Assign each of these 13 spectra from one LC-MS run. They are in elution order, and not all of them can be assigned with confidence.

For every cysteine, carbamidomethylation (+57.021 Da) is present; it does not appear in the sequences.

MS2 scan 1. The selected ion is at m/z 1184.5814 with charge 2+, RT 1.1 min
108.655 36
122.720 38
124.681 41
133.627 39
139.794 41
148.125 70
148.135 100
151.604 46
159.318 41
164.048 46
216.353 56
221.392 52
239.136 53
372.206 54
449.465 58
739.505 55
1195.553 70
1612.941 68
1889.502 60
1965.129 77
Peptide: unidentified

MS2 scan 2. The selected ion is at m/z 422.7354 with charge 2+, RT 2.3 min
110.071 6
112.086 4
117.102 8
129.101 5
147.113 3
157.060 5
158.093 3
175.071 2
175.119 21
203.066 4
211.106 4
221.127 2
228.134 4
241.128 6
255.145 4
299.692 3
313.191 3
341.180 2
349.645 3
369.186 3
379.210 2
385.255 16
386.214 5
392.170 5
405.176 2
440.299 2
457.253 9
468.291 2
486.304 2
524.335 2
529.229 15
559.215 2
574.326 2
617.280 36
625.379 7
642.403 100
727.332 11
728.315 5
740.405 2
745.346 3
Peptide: none found

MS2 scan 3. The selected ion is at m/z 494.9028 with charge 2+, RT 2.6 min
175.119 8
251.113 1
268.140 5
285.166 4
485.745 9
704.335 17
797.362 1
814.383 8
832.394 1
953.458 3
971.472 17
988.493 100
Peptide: no peptide assigned

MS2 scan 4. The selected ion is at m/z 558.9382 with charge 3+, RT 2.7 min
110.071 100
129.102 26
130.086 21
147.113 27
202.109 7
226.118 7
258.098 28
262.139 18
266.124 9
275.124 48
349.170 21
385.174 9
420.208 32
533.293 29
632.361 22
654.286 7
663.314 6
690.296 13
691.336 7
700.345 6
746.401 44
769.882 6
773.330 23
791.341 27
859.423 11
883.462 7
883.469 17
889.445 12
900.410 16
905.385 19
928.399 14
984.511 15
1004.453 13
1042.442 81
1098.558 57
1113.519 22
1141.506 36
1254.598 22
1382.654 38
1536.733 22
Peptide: no confident match

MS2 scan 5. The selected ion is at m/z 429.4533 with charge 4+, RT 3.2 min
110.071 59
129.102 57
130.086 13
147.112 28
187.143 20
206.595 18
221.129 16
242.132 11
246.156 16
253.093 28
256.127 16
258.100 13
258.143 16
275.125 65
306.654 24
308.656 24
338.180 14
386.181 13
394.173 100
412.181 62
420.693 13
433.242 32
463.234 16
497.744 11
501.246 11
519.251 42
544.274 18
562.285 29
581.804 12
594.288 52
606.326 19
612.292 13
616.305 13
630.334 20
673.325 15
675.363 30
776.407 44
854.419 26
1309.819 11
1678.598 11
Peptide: GPHHLDNSSPGPGSEAR, very likely
Peaks accounted for: H immonium at 110.071, y5 at 519.251, y6^2+ at 308.656, y2 at 246.156, y7 at 673.325, y6 at 616.305, b8-18^2+ at 420.693, b7^2+ at 386.181, y5-18 at 501.246

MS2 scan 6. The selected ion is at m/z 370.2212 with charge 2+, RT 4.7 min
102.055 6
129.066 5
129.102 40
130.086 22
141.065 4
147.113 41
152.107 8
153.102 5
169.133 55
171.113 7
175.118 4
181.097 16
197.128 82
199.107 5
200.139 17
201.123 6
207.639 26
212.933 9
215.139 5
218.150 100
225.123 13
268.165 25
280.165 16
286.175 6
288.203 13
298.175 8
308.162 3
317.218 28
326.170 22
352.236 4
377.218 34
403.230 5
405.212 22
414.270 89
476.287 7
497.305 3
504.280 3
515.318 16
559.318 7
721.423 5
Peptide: unknown

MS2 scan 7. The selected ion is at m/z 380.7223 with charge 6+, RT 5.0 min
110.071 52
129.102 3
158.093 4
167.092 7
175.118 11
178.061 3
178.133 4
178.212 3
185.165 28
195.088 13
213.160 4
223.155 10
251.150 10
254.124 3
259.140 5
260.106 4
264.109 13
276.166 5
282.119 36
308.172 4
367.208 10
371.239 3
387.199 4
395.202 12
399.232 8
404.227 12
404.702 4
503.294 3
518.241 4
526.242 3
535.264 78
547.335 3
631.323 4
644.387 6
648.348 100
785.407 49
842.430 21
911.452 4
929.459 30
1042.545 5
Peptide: unidentified

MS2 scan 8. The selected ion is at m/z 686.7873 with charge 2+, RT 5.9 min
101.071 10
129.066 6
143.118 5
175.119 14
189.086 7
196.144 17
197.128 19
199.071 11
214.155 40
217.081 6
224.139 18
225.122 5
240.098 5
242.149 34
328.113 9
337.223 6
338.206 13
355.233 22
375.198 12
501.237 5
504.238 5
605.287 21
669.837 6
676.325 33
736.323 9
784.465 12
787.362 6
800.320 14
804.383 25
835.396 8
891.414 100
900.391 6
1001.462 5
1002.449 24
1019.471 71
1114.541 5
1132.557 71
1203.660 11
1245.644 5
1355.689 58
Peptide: unknown

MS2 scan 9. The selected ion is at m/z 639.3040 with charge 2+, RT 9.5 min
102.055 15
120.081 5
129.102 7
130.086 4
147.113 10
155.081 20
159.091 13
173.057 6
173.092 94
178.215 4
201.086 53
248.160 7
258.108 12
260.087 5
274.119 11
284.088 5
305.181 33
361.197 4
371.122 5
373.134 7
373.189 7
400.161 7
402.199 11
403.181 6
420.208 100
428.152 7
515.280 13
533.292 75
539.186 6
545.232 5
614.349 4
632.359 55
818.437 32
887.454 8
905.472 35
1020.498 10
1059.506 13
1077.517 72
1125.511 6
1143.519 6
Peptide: unidentified

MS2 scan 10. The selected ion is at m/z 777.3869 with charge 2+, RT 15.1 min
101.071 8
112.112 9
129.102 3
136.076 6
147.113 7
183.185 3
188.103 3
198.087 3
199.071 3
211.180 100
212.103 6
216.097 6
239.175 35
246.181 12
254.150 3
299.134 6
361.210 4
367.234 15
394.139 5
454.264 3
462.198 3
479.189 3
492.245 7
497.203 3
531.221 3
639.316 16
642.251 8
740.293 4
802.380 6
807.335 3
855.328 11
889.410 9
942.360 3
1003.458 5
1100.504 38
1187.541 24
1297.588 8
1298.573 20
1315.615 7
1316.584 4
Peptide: no reliable match

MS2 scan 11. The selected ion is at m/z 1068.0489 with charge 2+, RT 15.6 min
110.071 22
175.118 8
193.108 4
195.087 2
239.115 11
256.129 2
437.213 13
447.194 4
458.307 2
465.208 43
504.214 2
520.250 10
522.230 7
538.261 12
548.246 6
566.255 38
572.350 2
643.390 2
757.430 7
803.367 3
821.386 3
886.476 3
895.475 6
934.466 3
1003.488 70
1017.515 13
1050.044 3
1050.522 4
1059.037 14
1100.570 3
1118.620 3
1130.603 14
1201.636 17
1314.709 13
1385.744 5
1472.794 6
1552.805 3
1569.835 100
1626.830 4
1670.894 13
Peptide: no confident match

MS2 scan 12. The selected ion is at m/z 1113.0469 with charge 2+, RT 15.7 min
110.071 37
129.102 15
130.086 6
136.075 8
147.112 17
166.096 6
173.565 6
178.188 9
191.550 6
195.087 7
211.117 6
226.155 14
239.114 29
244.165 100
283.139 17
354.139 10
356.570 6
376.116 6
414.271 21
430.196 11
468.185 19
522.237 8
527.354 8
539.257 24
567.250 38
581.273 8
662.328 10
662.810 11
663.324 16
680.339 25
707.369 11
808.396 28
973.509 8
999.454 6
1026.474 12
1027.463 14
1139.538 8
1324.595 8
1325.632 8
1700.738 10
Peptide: no peptide assigned

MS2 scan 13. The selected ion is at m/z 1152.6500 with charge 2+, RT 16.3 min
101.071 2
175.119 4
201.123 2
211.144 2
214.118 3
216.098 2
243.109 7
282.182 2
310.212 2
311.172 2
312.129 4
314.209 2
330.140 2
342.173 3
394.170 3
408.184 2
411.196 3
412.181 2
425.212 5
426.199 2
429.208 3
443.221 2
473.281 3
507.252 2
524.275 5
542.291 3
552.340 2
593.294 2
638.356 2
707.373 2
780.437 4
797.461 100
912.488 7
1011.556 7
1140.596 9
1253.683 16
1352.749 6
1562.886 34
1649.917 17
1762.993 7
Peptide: unidentified

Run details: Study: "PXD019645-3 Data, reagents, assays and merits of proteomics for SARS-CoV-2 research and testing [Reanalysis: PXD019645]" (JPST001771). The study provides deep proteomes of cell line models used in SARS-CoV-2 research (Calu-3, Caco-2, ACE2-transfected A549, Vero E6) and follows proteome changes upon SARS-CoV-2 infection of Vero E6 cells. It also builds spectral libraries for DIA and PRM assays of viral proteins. The sample: material: cells. The peptides come from proteins digested with trypsin. The spectra were recorded on Orbitrap Fusion Lumos.